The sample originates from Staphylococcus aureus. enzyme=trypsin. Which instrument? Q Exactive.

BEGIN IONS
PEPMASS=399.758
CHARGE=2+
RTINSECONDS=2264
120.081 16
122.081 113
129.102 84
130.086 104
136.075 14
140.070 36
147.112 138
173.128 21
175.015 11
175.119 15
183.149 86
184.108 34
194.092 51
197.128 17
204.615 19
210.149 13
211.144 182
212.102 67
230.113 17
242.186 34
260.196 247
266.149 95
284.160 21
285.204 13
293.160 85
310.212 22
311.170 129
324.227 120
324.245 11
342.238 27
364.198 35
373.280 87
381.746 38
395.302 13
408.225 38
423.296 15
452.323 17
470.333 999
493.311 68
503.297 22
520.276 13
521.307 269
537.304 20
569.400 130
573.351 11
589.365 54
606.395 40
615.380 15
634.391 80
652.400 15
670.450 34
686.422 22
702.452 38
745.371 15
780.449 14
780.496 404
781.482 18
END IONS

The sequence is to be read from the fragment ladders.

The precursor at m/z 399.758, charge 2+, has a neutral mass of 797.501 Da.

y ladder as read from the C-terminus, with water plus a proton (19.018) as the base:
y1 147.112: +128.094 = K
y2 260.196: +113.084 = L/I
y3 373.280: +113.084 = L/I
y4 470.333: +97.053 = P
y5 569.400: +99.067 = V
y6 670.450: +101.050 = T
From the final y ion to the whole peptide (MH+): 128.06 = Q

b ladder (N-terminus first), start = proton (1.007):
b2 230.113: +229.106 = a gap that may be Q + T (this step gives no order)
b ion 652.400: +422.287 = residues left unassigned
MH+ minus water minus the last b ion: 128.10 = K

QTVPLLK, calculated mass 797.501 Da, is the peptide that was matched. The steps do not tell L from I, so the letters chosen there are not shown by the ladders.

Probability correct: 99%
Matched peaks:
129.10  y1-H2O+
130.09  y1-NH3+
147.11  y1+
183.15  int. PL-CO
197.13  int. VP
211.14  int. PL
212.10  b2-H2O+
230.11  b2+
242.19  y2-H2O+
260.20  y2+
285.20  y5++
310.21  int. VPL
311.17  b3-H2O+
324.23  int. PLL
373.28  y3+
408.23  b4-H2O+
423.30  int. VPLL
452.32  y4-H2O+
470.33  y4+
521.31  b5-H2O+
569.40  y5+
634.39  b6-H2O+
652.40  b6+
670.45  y6+